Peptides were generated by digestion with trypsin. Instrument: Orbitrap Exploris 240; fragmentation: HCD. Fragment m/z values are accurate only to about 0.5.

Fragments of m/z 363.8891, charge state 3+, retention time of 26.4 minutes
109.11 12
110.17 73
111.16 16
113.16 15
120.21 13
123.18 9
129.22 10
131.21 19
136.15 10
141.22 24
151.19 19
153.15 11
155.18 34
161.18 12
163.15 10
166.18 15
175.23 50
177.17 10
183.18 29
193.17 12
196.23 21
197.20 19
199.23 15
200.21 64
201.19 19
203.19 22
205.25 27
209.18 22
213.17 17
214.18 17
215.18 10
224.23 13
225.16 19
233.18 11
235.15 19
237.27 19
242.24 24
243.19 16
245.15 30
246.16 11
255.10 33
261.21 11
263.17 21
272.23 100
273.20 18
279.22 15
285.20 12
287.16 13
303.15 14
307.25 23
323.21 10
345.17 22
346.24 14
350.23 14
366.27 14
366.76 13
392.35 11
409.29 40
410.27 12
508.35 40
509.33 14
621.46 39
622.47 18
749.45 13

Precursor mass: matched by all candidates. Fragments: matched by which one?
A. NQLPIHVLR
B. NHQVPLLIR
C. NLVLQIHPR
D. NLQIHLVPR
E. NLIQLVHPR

E, NLIQLVHPR.

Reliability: very high
Identified fragments:
175.23,y1
272.23,y2
409.29,y3
508.35,y4
255.10,y4++
621.46,y5
749.45,y6
235.15,b4++
200.21,a2
110.17,immonium H
410.27,y3 M+1
509.33,y4 M+1
622.47,y5 M+1